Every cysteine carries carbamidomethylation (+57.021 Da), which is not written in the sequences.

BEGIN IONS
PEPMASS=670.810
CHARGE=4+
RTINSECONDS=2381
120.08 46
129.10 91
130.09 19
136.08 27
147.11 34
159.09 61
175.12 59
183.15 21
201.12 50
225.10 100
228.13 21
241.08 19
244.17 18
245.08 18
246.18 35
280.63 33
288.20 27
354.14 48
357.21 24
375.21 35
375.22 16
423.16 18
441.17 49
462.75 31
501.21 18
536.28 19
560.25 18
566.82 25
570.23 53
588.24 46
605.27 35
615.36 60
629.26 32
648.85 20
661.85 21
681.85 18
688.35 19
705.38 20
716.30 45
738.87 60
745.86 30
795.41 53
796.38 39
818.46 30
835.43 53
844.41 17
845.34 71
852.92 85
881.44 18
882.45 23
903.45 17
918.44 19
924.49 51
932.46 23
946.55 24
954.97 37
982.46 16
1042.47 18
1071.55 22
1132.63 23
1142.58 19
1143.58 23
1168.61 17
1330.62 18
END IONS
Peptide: SHESFQEMDLNDDWKLSKDEVK (99%)
Mods: none | Theoretical neutral mass: 2679.2123 Da | Intensity explained: 59% | Backbone bonds with an ion: 17 of 21 | Protein match: Peptidyl-prolyl cis-trans isomerase FKBP14 (FKBP14, Q9NWM8) | Observed mass: 2679.211 Da
Explained peaks:
120.08 → imm F
129.10 → y1-H2O
130.09 → y1-NH3
147.11 → y1
159.09 → imm W
201.12 → LS internal
225.10 → b2
228.13 → LN internal
245.08 → DE internal
246.18 → y2
354.14 → b3
357.21 → y3-H2O
375.22 → y3
423.16 → b4-H2O
441.17 → b4
501.21 → HESF internal
560.25 → a5
566.82 → y9²⁺
570.23 → b5-H2O
588.24 → b5
681.85 → y11²⁺
688.35 → y6-NH3
705.38 → y6
716.30 → b6
738.87 → y12²⁺
795.41 → y13²⁺
818.46 → y7
844.41 → y14-NH3²⁺
845.34 → b7
852.92 → y14²⁺
918.44 → y15²⁺
946.55 → y8
1132.63 → y9

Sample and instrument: Taxon: Homo sapiens. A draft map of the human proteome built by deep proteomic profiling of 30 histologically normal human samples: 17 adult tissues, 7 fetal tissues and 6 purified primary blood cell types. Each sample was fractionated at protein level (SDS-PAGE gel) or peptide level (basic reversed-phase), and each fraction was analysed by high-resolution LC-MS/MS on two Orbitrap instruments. Sample details: clinical group: histologically normal; time: fetal; material: testis; extract: basic reversed-phase peptide fractionation; method: basic reversed-phase fractionation, LTQ Orbitrap Elite; fraction: 26. Protein cleavage by trypsin. Spectra were acquired by HCD fragmentation.